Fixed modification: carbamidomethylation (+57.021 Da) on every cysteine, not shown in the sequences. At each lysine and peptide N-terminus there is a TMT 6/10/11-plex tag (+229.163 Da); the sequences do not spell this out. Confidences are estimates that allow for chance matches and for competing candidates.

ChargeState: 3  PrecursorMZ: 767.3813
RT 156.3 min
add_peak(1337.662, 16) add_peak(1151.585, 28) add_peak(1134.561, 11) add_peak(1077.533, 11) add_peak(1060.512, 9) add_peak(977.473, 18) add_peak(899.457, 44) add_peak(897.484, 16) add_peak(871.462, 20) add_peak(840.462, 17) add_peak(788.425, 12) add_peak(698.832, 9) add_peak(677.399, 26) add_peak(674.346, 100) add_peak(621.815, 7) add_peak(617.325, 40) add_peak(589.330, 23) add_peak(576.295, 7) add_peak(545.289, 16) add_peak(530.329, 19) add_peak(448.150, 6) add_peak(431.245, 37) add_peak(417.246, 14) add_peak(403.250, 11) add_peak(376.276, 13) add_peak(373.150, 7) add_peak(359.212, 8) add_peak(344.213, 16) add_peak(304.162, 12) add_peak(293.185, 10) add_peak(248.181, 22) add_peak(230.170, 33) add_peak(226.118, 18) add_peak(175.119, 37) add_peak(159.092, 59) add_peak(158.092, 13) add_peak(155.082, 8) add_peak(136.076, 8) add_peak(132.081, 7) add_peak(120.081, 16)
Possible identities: {"NSWGPQWGM[Oxidation]NGYFLIER": 0.90}
Calculated monoisotopic mass: 2299.1047 Da | Precursor error: +7.5 ppm | Matched intensity: 79% | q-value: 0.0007 | Protein: Pro-cathepsin H (CTSH, P09668) | Residues whose order the peaks leave open: P5-Q6, W7-N10
Peak labels:
add_peak(1337.662, 16) [y11-CH4SO] add_peak(1151.585, 28) [y10-CH4SO] add_peak(1134.561, 11) [none] add_peak(1077.533, 11) [none] add_peak(1060.512, 9) [none] add_peak(977.473, 18) [none] add_peak(899.457, 44) [b6] add_peak(897.484, 16) [y7] add_peak(871.462, 20) [a6] add_peak(840.462, 17) [y6] add_peak(788.425, 12) [none] add_peak(698.832, 9) [none] add_peak(677.399, 26) [y5] add_peak(674.346, 100) [b4] add_peak(621.815, 7) [none] add_peak(617.325, 40) [b3] add_peak(589.330, 23) [a3] add_peak(576.295, 7) [none] add_peak(545.289, 16) [none] add_peak(530.329, 19) [y4] add_peak(448.150, 6) [none] add_peak(431.245, 37) [b2] add_peak(417.246, 14) [y3] add_peak(403.250, 11) [a2] add_peak(376.276, 13) [none] add_peak(373.150, 7) [none] add_peak(359.212, 8) [none] add_peak(344.213, 16) [b1] add_peak(304.162, 12) [y2] add_peak(293.185, 10) [none] add_peak(248.181, 22) [none] add_peak(230.170, 33) [whole tag] add_peak(226.118, 18) [int. PQ] add_peak(175.119, 37) [y1] add_peak(159.092, 59) [imm(W)] add_peak(158.092, 13) [y1-NH3] add_peak(155.082, 8) [int. GP] add_peak(136.076, 8) [imm(Y)] add_peak(132.081, 7) [none] add_peak(120.081, 16) [imm(F)]

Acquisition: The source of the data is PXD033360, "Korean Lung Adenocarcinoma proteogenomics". Origin (species): Homo sapiens. Conditions of this sample: material: lung tissue; clinical group: never-smoker lung adenocarcinoma without EGFR or ALK alteration; extract: tryptic peptides, high-pH reversed-phase fraction, global proteome; fraction: 13. Enzymatic digestion was performed using trypsin. Fragmentation by HCD; spectra measured on Q Exactive.